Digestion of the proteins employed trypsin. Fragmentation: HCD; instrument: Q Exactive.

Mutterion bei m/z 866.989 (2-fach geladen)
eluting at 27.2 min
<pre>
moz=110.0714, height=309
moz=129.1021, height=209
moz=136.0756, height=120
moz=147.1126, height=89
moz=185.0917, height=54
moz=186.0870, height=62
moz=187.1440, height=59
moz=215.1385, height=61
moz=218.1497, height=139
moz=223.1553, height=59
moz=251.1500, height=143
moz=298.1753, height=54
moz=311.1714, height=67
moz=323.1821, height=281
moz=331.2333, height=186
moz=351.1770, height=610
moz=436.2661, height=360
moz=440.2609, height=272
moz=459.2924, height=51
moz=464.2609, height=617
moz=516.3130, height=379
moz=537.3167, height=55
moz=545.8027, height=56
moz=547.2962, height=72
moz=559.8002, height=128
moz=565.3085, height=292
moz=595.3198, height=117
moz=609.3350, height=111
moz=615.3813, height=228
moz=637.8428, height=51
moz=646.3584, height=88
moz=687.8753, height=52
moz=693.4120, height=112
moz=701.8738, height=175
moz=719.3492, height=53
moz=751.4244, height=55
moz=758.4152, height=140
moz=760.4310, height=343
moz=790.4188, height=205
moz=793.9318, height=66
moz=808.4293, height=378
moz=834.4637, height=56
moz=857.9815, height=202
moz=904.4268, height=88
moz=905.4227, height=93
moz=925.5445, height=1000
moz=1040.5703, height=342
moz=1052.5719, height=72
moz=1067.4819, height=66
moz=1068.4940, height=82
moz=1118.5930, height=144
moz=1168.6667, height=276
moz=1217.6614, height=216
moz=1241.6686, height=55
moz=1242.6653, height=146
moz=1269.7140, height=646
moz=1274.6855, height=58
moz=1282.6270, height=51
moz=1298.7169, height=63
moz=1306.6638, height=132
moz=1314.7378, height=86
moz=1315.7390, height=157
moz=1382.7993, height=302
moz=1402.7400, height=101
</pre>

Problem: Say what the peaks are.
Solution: y1 (147.1126), y2 (218.1497), y3 (331.2333), y4 (459.2924), y5 (516.3130), y6 (615.3813), y9 (925.5445), y10 (1040.5703), y11 (1168.6667), y12 (1269.7140), y13 (1382.7993), y14(2+) (760.4310), b4 (351.1770), b5 (464.2609), b6 (565.3085), b8 (808.4293), b11 (1118.5930), b11(2+) (559.8002), b12 (1217.6614), b12(2+) (609.3350), b13 (1274.6855), b13(2+) (637.8428), b14 (1402.7400), b14(2+) (701.8738), b15(2+) (758.4152), b16(2+) (793.9318), y1-H2O (129.1021), y14-H2O(2+) (751.4244), b6-H2O (547.2962), b8-H2O (790.4188), a4 (323.1821), a5 (436.2661), a6 (537.3167), precursor-H2O(2+) (857.9815), internal GQ (186.0870), internal LT-CO (187.1440), internal LT (215.1385), internal HL-CO (223.1553), internal HL (251.1500), internal PNV (311.1714), internal PNVVGQ (595.3198), immonium H (110.0714)

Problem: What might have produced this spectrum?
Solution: GGVHLTKDPNVVGQLAK
P(correct): 99%
Other possibilities: n/a

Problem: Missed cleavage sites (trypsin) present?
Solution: It contains 1, located after K7.

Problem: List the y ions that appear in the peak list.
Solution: y1, y2, y3, y4, y5, y6, y9, y10, y11, y12, y13 and y14.